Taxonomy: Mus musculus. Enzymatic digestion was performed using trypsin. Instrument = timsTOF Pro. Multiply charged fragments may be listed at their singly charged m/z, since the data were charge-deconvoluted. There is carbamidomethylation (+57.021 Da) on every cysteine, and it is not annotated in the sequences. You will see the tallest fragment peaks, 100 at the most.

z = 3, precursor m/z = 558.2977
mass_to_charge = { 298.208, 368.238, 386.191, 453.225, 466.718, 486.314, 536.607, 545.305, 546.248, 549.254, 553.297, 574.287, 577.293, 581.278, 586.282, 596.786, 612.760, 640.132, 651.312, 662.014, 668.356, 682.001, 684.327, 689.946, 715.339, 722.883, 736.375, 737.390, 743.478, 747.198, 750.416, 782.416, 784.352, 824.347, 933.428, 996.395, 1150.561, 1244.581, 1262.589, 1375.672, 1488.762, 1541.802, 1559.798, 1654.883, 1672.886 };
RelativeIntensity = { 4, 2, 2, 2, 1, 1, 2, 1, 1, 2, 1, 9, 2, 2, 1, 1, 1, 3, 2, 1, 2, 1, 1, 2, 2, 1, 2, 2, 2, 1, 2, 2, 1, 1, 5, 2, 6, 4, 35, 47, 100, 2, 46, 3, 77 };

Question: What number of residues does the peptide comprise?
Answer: It has 13 residues.

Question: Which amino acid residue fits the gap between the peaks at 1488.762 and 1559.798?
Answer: For a gap of 71.036, the match is alanine (A), with residue mass 71.037.

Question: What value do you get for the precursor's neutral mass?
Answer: From (m/z − 1.00728) × 3 we get 1671.871 Da.

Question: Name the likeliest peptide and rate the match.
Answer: IALIDK[hydroxyisobutyryl]YGHHTYR
Match probability: 90%

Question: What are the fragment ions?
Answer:
  298.21 b3
  574.29 y8^2+
  668.36 b11^2+
  736.38 y11-NH3^2+
  933.43 y7
  1244.58 y9-H2O
  1262.59 y9
  1375.67 y10
  1488.76 y11
  1541.80 y12-H2O
  1559.80 y12
  1672.89 precursor

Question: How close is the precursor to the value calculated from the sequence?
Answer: Referenced to the computed m/z of 558.2984, the error is -1.2 ppm.

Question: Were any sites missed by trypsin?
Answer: The peptide contains none.

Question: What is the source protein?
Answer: Malonate--CoA ligase ACSF3, mitochondrial (Acsf3, Q3URE1), residues 57 to 69.

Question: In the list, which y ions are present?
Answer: y7, y8, y9, y10, y11 and y12.